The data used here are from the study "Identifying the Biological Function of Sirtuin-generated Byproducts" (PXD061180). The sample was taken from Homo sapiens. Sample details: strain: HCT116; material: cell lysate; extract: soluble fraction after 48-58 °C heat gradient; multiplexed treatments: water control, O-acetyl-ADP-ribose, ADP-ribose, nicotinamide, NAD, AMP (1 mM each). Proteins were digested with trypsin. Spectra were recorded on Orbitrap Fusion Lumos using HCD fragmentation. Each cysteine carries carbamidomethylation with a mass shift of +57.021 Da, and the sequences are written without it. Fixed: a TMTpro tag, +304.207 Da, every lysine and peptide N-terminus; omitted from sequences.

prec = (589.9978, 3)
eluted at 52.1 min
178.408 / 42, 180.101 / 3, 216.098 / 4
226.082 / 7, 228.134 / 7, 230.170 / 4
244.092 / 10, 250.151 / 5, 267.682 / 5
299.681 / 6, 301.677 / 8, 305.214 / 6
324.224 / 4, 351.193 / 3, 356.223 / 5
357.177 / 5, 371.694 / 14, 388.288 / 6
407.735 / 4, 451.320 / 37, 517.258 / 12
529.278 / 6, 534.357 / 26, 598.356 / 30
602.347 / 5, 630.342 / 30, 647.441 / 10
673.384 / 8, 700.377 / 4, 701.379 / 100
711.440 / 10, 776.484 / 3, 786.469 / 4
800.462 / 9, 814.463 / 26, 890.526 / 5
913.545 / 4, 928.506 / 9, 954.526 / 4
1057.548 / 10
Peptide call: N[-17.0265]DIAINELM[+15.9949]K (75%)
Assignments:
| m/z | ion |
|---|---|
| 451.320 | y_1 |
| 598.356 | y_2 |
| 299.681 | y_2^2+ |
| 711.440 | y_3 |
| 356.223 | y_3^2+ |
| 954.526 | y_5 |
| 517.258 | b_2 |
| 630.342 | b_3 |
| 701.379 | b_4 |
| 814.463 | b_5 |
| 928.506 | b_6 |
| 1057.548 | b_7 |
| 534.357 | y_2-CH4SO |
| 267.682 | y_2-CH4SO^2+ |
| 647.441 | y_3-CH4SO |
| 324.224 | y_3-CH4SO^2+ |
| 776.484 | y_4-CH4SO |
| 890.526 | y_5-CH4SO |
| 602.347 | a_3 |
| 673.384 | a_4 |
| 786.469 | a_5 |
| 216.098 | int NE-CO |
| 226.082 | int NE-H2O |
| 228.134 | int IN |
| 244.092 | int NE |
| 357.177 | int INE |
| 305.214 | tag ion |